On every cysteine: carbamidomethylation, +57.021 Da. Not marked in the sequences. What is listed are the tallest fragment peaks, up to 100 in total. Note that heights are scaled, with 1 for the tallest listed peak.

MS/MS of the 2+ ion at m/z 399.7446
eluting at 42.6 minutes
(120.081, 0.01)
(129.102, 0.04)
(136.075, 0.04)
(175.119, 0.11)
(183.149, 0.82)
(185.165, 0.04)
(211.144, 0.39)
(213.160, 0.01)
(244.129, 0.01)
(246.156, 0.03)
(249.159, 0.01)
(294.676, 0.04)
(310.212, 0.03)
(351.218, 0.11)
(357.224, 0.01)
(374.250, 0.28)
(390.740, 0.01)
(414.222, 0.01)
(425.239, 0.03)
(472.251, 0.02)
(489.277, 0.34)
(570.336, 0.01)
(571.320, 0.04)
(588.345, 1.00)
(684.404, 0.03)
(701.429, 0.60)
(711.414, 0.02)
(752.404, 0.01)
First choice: PLVDKAR - near certain
Mods: none | Share of listed intensity explained: 97% | Bond coverage: 6 of 6 | Residues whose order the peaks leave open: none
Annotation:
588.345,y5
183.149,a2
701.429,y6
211.144,b2
489.277,y4
374.250,y3
351.218,y6++
175.119,y1
571.320,y5-NH3
294.676,y5++
185.165,int(LV-CO)
246.156,y2
310.212,b3
425.239,b4
684.404,y6-NH3
472.251,y4-NH3
213.160,int(LV)
244.129,int(DK)
570.336,y5-H2O
390.740,p-H2O++
357.224,y3-NH3

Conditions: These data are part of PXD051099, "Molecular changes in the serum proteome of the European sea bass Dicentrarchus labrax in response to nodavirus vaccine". Species sampled: Dicentrarchus labrax. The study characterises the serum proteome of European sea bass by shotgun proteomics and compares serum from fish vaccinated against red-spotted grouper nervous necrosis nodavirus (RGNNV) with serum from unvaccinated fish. Experimental condition: material: blood serum. The digest was prepared with trypsin. The spectra were recorded on Orbitrap Exploris 480.